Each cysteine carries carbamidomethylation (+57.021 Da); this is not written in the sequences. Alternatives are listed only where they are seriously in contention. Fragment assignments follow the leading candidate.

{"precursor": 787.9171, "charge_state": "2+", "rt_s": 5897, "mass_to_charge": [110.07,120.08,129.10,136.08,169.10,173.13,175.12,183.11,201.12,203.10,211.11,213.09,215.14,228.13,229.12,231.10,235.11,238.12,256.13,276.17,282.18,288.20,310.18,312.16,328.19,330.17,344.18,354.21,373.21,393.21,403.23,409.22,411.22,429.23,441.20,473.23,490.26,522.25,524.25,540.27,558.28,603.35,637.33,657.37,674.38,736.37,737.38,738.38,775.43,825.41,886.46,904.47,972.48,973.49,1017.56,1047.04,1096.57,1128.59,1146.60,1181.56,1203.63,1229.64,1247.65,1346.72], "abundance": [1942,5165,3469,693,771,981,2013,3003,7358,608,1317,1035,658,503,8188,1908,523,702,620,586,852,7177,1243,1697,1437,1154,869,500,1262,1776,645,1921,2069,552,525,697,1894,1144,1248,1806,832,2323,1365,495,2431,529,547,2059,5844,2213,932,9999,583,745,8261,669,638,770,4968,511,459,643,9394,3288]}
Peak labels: 175.12: y1, 201.12: a2, 203.10: int(TE-CO), 211.11: b2-H2O, 213.09: int(TE-H2O), 229.12: b2, 231.10: int(TE), 288.20: y2, 310.18: b3-H2O, 312.16: int(VTE-H2O), 328.19: b3, 330.17: int(VTE), 344.18: int(TEI), 373.21: int(TAIS), 403.23: y3, 411.22: b4-H2O, 429.23: b4, 473.23: int(TEIE), 490.26: y4, 540.27: b5-H2O, 558.28: b5, 603.35: y5, 674.38: y6, 775.43: y7, 886.46: y8-H2O, 904.47: y8, 972.48: b9, 1017.56: y9, 1128.59: y10-H2O, 1146.60: y10, 1229.64: y11-H2O, 1247.65: y11, 1346.72: y12
Proposed sequence: EVVTEIETAISDLR
Posterior probability: 0.99
Modified residues: none
Matched intensity: 72%
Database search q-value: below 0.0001
Protein: Heat shock 70 kDa protein, mitochondrial (LOC101267273, A0A3Q7ERM5)
Measured neutral mass: 1573.820 Da
Residues the ladder does not order: E1-V2
Further peaks fit a co-eluting peptide: FKGPNIPDLYLSHNSLTGHVPASLGDLNFSTLDFSR (5+, m/z 786.80): 276.17: b2, 409.22: y3, 524.25: y4, 637.33: y5, 657.37: b6, 738.38: y6, 825.41: y7

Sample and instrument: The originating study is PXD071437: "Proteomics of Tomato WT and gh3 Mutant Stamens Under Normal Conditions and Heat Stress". This one is from Solanum lycopersicum. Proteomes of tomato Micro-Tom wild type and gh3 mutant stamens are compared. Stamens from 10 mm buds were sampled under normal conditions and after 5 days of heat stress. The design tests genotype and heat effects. Experimental condition: strain: Micro-Tom; material: stamens from 10 mm floral buds. Protease: trypsin. Instrument used: Q Exactive.